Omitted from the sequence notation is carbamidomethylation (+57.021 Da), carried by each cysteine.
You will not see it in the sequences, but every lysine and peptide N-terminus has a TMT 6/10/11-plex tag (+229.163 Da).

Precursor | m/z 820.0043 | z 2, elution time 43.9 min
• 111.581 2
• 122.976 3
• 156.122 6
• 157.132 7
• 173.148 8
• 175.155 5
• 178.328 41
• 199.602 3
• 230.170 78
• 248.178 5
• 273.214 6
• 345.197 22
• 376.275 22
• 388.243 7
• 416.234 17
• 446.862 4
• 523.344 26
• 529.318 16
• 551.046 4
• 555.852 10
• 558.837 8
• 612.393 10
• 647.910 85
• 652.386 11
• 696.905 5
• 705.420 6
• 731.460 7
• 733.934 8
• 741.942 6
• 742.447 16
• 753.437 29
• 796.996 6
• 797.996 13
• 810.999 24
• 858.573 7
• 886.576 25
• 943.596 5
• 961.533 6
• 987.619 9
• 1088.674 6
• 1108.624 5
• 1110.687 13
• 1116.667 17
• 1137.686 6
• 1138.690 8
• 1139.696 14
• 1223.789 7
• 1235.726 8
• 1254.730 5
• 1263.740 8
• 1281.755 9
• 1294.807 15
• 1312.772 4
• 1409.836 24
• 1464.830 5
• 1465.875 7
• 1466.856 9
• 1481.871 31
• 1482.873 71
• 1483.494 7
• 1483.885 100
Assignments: y(1) +K 376.275 | y(2) +F 523.344 | y(3) +E 652.386 | y(4) +T 753.437 | y(5) +K 1110.687 | y(5)^2+ 555.852 | y(6)^2+ +L 612.393 | y(7) +A 1294.807 | y(7)^2+ 647.910 | b(1) +D 345.197 | b(2) +A 416.234 | b(3) +L 529.318 | b(4) +K 886.576 | b(5) +T 987.619 | b(6) +E 1116.667 | b(6)^2+ 558.837 | b(7) +F 1263.740 | a(2) 388.243 | a(6) 1088.674 | parent-H2O^2+ 810.999 | intact tag 230.170
Call: DALKTEFK (prob. 0.99)
PTMs: only the fixed ones
Molecular formula: C67[13C]12H130N13[15N]3O20
Matched intensity: 48%
Cleavages seen: 7 of 7
Precursor neutral mass: 1637.994 Da
Order not shown by the fragments: none

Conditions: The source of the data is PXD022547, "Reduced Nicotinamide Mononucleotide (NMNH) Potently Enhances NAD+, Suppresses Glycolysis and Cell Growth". Source species: Homo sapiens. Sample conditions: material: cultured cells. Proteolysis was carried out with trypsin. Spectra were recorded on Orbitrap Fusion Lumos using HCD fragmentation.